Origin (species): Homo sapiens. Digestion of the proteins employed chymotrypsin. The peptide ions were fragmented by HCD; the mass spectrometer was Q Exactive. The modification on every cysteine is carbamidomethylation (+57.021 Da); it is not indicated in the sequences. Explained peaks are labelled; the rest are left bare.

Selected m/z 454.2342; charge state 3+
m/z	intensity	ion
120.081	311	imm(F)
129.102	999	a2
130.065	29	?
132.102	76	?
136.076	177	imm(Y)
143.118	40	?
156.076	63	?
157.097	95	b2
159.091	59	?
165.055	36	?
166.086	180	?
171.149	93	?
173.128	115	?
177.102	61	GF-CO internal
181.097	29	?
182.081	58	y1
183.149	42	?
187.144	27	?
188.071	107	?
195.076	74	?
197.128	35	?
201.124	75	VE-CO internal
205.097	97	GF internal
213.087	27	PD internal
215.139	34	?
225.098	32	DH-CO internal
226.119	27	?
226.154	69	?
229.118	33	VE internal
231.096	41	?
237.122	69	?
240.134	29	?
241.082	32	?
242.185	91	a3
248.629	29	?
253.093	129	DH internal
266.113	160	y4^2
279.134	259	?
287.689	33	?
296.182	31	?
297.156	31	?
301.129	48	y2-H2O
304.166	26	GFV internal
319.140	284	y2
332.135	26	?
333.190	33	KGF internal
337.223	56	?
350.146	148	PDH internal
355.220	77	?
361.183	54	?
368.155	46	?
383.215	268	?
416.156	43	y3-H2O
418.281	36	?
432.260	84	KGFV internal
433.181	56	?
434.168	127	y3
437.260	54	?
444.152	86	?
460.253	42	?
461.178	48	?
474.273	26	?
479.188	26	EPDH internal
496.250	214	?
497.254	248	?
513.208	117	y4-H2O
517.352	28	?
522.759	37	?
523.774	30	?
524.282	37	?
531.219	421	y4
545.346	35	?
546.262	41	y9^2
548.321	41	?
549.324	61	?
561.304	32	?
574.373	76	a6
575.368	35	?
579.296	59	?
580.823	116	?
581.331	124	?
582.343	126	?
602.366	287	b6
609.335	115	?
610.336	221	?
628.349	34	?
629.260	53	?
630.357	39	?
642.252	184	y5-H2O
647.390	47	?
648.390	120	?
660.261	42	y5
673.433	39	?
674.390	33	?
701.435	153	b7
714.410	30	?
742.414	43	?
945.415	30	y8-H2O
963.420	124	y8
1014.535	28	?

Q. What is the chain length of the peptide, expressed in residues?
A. Residue count: 12.

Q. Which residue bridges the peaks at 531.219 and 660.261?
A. Delta = 129.042; match: glutamate (E) (residue mass 129.043).

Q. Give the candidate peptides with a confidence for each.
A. GVIKGFVEPDHY [very strong]

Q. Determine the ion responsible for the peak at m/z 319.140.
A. That's y2 at m/z 319.140, in other words the last 2 residues (HY), charge 1+.